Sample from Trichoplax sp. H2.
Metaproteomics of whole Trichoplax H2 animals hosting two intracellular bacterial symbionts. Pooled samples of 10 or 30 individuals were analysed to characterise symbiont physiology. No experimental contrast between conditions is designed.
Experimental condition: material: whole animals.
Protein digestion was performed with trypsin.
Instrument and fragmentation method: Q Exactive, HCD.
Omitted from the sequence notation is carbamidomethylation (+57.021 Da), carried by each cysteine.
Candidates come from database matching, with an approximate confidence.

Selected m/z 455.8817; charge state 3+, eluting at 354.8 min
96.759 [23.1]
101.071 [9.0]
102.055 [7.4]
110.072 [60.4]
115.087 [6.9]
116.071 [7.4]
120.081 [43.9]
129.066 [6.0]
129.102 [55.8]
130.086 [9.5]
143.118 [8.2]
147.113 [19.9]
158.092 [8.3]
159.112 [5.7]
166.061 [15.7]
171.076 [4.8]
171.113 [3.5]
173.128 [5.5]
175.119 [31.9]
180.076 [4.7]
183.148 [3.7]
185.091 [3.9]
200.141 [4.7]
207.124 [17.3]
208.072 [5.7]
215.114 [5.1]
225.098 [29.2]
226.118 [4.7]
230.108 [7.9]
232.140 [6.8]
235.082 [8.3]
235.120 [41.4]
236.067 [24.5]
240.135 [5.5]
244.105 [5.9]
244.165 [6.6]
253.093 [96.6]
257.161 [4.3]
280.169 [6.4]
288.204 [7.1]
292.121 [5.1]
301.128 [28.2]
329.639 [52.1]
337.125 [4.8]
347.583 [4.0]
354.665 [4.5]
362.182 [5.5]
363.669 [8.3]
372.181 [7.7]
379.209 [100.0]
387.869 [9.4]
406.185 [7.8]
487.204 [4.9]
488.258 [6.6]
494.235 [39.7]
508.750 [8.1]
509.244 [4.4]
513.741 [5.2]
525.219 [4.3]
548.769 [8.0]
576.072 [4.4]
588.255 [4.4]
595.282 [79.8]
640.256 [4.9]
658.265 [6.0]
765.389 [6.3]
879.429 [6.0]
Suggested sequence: DHPHNGLTDFGR [99%]
Modifications: none
Chemical formula: C58H84N20O19
Monoisotopic mass: 1364.6222 Da
Error: +0.8 ppm
Matched intensity: 68%
Backbone bonds with an ion: 10 of 11
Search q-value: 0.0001
Precursor neutral mass: 1364.623 Da
Order not fixed by the main ion series: D1-H2
Marked peaks:
110.072 Imm-H
120.081 Imm-F
143.118 int GL-CO
158.092 y(1)-NH3
171.113 int GL
175.119 y(1)
207.124 int HP-CO
215.114 y(2)-NH3
225.098 a(2)
232.140 y(2)
235.082 b(2)-H2O
235.120 int HP
244.105 b(4)++
253.093 b(2)
292.121 b(5)-H2O++
301.128 b(5)++
329.639 b(6)++
362.182 y(3)-NH3
379.209 y(3)
406.185 int PHNG
487.204 b(4)
494.235 y(4)
508.750 y(9)++
595.282 y(5)
640.256 b(6)-H2O
658.265 b(6)
765.389 y(7)
879.429 y(8)